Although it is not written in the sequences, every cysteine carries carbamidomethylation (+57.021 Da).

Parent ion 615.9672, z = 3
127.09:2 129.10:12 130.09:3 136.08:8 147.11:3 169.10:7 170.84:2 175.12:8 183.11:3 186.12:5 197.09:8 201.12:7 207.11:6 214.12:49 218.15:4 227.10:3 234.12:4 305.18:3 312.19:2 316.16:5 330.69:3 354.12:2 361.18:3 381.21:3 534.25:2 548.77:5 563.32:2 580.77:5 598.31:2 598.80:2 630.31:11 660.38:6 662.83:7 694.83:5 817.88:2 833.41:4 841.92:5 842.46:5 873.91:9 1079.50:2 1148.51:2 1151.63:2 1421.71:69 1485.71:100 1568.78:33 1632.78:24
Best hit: VNFPEVPRGGENEVM(+15.99)R
Certainty: high
Other possibilities: none in contention
Formula: C78H124N24O26S; Calculated monoisotopic mass: 1844.8839 Da; Precursor mass error: -2.3 ppm; Intensity explained: 76%; Backbone bonds with an ion: 7 of 15; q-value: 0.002; Stretches of unproven order: P7-M15
Peak labels: 175.12: y1 | 186.12: a2 | 197.09: b2-17 | 214.12: b2 | 361.18: b3 | 548.77: y10-64(2+) | 580.77: y10(2+) | 598.31: y11-64(2+) | 630.31: y11(2+) | 662.83: y12-64(2+) | 694.83: y12(2+) | 841.92: y15-64(2+) | 873.91: y15(2+) | 1421.71: y13-64 | 1485.71: y13 | 1568.78: y14-64 | 1632.78: y14

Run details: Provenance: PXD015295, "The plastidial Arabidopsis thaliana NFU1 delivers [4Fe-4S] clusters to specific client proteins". The sample derives from Arabidopsis thaliana. Sample conditions: material: seedlings; time: 14 days; extract: anti-GFP co-immunoprecipitate. The digesting enzyme was trypsin. What were the spectra measured on? Q Exactive. Fragment peaks have been charge-reduced to 1+ wherever their charge could be determined.